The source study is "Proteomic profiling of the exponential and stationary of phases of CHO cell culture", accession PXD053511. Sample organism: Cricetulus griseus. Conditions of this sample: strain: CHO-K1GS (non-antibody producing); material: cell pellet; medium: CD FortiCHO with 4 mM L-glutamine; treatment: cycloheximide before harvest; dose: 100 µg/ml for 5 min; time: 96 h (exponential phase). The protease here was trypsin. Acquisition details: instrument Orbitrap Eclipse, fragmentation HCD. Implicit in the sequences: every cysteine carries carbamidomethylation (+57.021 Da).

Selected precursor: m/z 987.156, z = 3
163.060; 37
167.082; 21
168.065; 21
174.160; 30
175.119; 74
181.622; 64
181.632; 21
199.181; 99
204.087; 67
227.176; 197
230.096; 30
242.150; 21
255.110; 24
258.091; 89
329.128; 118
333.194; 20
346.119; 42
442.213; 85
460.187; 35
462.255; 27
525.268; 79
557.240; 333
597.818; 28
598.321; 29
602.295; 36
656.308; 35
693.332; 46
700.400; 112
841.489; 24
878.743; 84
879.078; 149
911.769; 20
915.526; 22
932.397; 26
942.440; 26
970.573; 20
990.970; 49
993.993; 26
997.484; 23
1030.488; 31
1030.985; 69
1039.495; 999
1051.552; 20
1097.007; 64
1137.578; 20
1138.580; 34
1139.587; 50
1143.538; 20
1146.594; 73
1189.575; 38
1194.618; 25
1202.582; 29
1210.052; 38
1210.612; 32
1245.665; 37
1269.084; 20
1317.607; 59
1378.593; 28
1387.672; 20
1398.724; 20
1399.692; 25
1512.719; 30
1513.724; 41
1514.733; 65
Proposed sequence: LLVPCALDPPNSNCYVCASKPEVTVR [probable, 90%]
Chemical formula: C127H207N35O40S3; Monoisotopic mass: 2958.4402 Da; Species: Cricetulus griseus; Observed mass: 2958.446 Da
Fragment ions: 1039.495 y18++, 557.240 internal-PCALD, 227.176 b2, 879.078 y23+++ isotope, 329.128 internal-PCA, 700.400 y6, 199.181 a2, 258.091 internal-PC, 442.213 internal-PCAL, 878.743 y23+++, 175.119 y1, 1146.594 y10, 1030.985 y18-NH3++, 1097.007 y19++, 1317.607 y23++, 990.970 y17++, 1245.665 y11, 460.187 internal-CALD, 1030.488 y18-H2O++, 230.096 internal-PC-CO, 942.440 y16++, 915.526 y8, 911.769 y24+++, 1269.084 y22++